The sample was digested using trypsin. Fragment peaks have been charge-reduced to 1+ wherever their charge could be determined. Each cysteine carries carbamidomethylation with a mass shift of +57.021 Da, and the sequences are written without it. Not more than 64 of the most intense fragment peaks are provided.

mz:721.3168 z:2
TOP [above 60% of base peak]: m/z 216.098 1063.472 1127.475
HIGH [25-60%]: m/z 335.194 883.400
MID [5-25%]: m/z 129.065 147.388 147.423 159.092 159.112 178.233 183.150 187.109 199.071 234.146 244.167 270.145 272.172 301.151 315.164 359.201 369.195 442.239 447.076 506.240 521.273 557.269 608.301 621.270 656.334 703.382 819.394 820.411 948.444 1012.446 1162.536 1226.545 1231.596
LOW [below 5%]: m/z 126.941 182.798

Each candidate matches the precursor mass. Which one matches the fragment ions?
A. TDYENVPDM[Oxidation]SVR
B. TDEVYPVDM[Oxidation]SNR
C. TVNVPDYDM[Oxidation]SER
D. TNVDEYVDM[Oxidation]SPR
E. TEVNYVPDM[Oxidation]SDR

Answer: D

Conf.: 0.99
What each peak is: b2 216.098, y9-CH4SO 1063.472, y9 1127.475, y7 883.400, y8 1012.446, y5 621.270, y10-CH4SO 1162.536, y5-CH4SO 557.269, b3 315.164, y4-CH4SO 442.239, y10 1226.545, y8-CH4SO 948.444, y6-CH4SO 656.334, y4 506.240, y2 272.172, y3 359.201, b2-NH3 199.071